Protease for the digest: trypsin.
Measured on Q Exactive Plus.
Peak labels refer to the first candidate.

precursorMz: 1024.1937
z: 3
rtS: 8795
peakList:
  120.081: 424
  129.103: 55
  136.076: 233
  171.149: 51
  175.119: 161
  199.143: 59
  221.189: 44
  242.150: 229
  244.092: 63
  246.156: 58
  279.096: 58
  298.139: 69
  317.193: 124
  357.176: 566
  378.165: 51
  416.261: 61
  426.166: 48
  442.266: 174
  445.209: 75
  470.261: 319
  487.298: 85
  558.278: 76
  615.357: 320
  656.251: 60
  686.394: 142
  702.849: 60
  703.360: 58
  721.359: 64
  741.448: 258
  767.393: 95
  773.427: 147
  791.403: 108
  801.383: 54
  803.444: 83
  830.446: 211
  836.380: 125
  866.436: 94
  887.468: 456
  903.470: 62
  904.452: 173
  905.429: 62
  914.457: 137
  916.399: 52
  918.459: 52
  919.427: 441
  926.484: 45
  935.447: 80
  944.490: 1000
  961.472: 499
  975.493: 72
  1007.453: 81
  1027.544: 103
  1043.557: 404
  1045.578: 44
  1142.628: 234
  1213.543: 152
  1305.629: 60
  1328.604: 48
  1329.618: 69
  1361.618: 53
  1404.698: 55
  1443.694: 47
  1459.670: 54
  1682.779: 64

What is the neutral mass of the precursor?
3069.559 Da, obtained as 3 × (m/z − 1.00728).

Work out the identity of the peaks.
y(1) +R 175.119
y(2) +A 246.156
y(3) +A 317.193
y(4) +V 416.261
y(5) +A 487.298
y(7) +GA 615.357
y(8) +A 686.394
y(9) +S 773.427
y(10) +G 830.446
y(11) +G 887.468
y(12) +G 944.490
y(13) +V 1043.557
y(14) +V 1142.628
b(2) +IQ 242.150
b(3) +D 357.176
b(4) +I 470.261
b(7) +PAE 767.393
b(8) +F 914.457
b(9) +I 1027.544
b(11) +YD 1305.629
b(12) +V 1404.698
b(14) +YD 1682.779
y(12)-H2O 926.484
a(4) 442.266
int. VV-CO 171.149
int. VV 199.143
int. QD 244.092
int. YD 279.096
int. PAE 298.139
int. YDV 378.165
int. YDF 426.166
int. PAEF 445.209
int. PAEFIY 721.359
immonium F 120.081
immonium Y 136.076

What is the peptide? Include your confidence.
IQDIPAEFIYDVYDFVVVGGGSAGAAVAAR (90%)

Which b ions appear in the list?
b2, b3, b4, b7, b8, b9, b11, b12 and b14.

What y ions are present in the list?
y1, y2, y3, y4, y5, y7, y8, y9, y10, y11, y12, y13 and y14.

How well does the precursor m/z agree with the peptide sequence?
Error +4.7 ppm vs. calculated m/z 1024.1889.